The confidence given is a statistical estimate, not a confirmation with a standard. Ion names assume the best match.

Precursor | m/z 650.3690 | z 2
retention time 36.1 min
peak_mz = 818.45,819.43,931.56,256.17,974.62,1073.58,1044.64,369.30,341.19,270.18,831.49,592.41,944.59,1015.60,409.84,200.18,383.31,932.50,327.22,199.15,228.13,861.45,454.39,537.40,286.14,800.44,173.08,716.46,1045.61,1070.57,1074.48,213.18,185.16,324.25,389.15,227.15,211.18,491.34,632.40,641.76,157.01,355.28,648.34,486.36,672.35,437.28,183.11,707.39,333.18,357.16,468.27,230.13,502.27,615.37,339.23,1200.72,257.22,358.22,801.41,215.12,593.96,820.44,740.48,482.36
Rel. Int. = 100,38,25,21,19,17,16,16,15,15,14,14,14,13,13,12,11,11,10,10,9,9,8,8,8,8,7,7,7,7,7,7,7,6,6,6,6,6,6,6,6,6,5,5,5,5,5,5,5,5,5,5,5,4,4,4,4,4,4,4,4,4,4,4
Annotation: 157.01 = b2, 228.13 = a3, 256.17 = b3, 333.18 = y2, 369.30 = b4, 409.84 = y7^2, 454.39 = a5, 482.36 = b5, 491.34 = y4, 592.41 = y5, 800.44 = y7-H2O, 818.45 = y7, 819.43 = y7 isotope, 931.56 = y8, 932.50 = y8 isotope, 1044.64 = y9, 1045.61 = y9 isotope, 1200.72 = y11
Peptide candidates: {"VGVLLPETGTWK": 0.99}
Modified residues: none
Theoretical neutral mass: 1298.7234 Da
Cleavages seen: 8 of 11
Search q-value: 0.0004
Neutral mass: 1298.723 Da

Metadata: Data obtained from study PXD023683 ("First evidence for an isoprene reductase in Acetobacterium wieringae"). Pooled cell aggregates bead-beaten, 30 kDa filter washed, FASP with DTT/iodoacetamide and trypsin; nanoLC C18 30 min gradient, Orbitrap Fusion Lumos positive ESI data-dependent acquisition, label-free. Recorded for this sample: organism: enrichment culture (Acetobacterium wieringae and Comamonas sp.); material: cells; medium: H2/bicarbonate minimal medium; treatment: no isoprene; time: 10 days. Cleavage enzyme: trypsin. Data were collected with HCD fragmentation on Orbitrap Fusion Lumos. MS2 resolution: low (0.5 m/z tolerance).